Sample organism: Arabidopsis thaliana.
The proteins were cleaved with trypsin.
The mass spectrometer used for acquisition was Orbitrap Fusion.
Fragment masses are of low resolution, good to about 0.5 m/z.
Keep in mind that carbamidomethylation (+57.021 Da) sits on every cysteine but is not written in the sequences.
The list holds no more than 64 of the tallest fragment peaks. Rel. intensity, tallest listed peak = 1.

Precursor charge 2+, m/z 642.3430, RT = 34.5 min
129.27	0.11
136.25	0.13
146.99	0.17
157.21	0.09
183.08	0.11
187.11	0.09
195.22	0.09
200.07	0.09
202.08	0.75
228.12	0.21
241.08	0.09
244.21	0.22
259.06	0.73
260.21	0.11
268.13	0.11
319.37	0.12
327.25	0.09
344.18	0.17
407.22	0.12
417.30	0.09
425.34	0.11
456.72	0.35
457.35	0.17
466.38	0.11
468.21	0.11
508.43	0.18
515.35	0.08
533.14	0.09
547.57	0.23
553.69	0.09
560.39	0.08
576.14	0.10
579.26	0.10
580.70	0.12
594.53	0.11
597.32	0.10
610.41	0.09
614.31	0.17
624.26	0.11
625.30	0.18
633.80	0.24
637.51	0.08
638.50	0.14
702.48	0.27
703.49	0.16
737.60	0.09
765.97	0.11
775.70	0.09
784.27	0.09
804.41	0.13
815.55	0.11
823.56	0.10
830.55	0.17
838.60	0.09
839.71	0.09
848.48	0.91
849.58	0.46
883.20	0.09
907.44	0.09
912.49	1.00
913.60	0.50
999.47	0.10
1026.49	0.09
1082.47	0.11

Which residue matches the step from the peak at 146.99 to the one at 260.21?
Between the peaks lies a gap of 113.22, matching leucine or isoleucine (L/I), for which the residue mass is 113.08.

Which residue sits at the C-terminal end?
Lysine [K].

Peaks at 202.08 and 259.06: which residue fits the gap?
Gap 56.98: glycine (G), residue mass 57.02.

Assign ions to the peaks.
146.99 (y1); 260.21 (y2); 407.22 (y3); 702.48 (y6); 815.55 (y7); 912.49 (y8); 456.72 (y8^2); 1082.47 (y10); 202.08 (b2); 259.06 (b3); 241.08 (b3-H2O); 344.18 (a4); 703.49 (y6 iso1); 913.60 (y8 iso1)

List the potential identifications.
NSGLPLGHTM[Oxidation]LK, 0.99

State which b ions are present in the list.
b2 and b3.

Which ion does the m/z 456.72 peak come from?
The ion y8^2 accounts for m/z 456.72: the last 8 residues (PLGHTMLK), charge 2+.